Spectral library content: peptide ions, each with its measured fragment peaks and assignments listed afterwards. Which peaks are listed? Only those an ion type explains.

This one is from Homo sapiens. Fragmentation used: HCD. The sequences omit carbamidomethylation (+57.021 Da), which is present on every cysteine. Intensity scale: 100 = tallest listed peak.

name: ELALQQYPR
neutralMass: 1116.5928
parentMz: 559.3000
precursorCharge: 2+
Mz: [136.075,157.133,175.119,185.128,215.139,225.123,242.150,243.134,255.144,257.124,272.172,296.161,313.187,314.170,337.670,394.208,402.721,409.243,426.272,435.234,545.286,546.268,563.294,665.359,674.325,691.351,804.434,858.446,875.471]
int: [6,18,13,11,80,13,12,28,11,7,52,17,3,25,6,2,7,7,2,30,7,7,68,3,30,100,62,3,79]
assignment: ["immonium Y","int LA-CO","y1","int LA","a2","b2-H2O","int LQ","b2","y2-NH3","int QQ","y2","b3-H2O","int ALQ","b3","y5-NH3++","y6-NH3++","y6++","b4-H2O","int LALQ","y3","y4-H2O","y4-NH3","y4","b6-H2O","y5-NH3","y5","y6","y7-NH3","y7"]
Match confidence: high

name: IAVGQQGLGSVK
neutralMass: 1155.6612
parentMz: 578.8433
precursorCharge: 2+
Mz: [129.103,130.087,147.113,157.135,185.130,186.089,246.182,284.198,285.156,390.236,399.729,486.780,560.343,671.373,688.406,799.426,873.485,972.548,1043.599]
int: [23,8,26,48,100,6,11,11,7,29,9,29,34,25,24,10,85,58,11]
assignment: ["y1-H2O","y1-NH3","y1","a2","b2","int GQ","y2","b3","int VGQ","y4","y8-H2O++","y10++","y6","y7-NH3","y7","y8-NH3","y9","y10","y11"]
Match confidence: very high